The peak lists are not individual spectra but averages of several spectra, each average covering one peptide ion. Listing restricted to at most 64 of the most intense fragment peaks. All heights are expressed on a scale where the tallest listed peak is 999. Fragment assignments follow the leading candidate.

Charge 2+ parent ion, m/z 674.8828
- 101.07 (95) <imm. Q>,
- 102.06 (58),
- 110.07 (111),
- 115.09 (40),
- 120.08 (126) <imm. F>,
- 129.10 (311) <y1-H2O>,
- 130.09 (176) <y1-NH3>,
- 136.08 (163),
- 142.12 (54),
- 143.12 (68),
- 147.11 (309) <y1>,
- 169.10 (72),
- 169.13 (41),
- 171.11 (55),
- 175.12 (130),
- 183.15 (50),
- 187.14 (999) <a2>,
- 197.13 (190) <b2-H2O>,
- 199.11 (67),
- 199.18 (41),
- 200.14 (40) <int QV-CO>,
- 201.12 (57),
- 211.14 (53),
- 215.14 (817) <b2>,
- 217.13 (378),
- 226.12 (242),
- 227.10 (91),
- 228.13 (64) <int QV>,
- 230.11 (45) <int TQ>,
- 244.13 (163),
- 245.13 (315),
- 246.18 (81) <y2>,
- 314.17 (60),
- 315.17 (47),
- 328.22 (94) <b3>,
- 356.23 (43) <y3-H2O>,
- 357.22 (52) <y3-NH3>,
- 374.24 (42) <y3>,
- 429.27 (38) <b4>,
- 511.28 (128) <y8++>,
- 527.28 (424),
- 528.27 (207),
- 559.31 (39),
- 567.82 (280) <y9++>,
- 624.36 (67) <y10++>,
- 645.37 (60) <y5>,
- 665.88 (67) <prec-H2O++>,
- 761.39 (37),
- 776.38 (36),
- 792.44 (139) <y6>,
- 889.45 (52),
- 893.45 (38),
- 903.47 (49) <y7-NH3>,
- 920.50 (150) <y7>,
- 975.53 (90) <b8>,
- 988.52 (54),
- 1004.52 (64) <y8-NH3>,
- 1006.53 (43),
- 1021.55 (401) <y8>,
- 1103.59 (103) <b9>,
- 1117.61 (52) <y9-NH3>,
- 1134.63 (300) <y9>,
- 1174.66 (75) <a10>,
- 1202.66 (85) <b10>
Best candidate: TLLTQFRDQVK, very strong
Modified residues: none; Bonds covered: 9 of 10; Source protein: Biosynthetic arginine decarboxylase (speA, P21170); Residues: 619-629; Order not shown by the fragments: R7-D8

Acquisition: organism=Escherichia coli. The method of fragmentation was HCD.